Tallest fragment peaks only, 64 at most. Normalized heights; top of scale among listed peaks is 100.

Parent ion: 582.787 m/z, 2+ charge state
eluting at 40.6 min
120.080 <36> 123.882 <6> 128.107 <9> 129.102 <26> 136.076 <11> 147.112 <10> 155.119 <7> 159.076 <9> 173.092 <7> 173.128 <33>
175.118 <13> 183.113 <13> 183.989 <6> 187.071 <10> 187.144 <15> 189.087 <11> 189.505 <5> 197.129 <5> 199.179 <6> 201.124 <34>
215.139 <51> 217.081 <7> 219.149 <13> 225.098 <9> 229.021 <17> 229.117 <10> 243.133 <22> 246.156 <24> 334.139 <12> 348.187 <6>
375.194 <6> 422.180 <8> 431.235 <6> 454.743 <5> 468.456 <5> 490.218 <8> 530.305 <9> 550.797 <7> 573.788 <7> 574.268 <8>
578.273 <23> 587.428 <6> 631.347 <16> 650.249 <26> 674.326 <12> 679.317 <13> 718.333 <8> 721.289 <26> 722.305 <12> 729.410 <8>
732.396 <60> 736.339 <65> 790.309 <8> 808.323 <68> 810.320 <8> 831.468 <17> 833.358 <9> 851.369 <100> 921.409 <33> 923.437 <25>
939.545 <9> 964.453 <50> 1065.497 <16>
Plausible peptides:
1) VTIDGTGVSC(+57.02)R (99%)
Chemical formula: C46H81N15O18S
Matched intensity: 35%
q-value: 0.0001
Protein: Tensin-2 (TNS2, Q63HR2)
Location: 51-61
Species: Homo sapiens
Order not shown by the fragments: G7-V8, S9-C10
Peak labels: a2+ = 173.13; y1+ = 175.12; b2-H2O+ = 183.11; b2+ = 201.12; y3+ = 422.18; p-H2O++ = 573.79; p-NH3++ = 574.27; y5+ = 578.27; y6+ = 679.32; y7-H2O+ = 718.33; y7+ = 736.34; y8-H2O+ = 833.36; y8+ = 851.37; y9+ = 964.45; y10+ = 1065.50
Probable second peptide in the scan: GEFVTTVQQR (2+, m/z 582.80): b2+ = 187.07; b3+ = 334.14; y3+ = 431.24; y4+ = 530.31; y5+ = 631.35; y6+ = 732.40; y7+ = 831.47

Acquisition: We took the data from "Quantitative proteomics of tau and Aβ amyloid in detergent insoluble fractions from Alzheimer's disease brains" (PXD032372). Taxonomy: Homo sapiens. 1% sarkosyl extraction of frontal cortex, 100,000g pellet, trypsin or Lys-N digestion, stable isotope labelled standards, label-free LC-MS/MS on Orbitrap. Experimental condition: material: frontal cortex; clinical group: Alzheimer's disease. The protein sample was treated with trypsin for digestion. Tandem mass spectra were obtained on Orbitrap Eclipse by means of HCD fragmentation.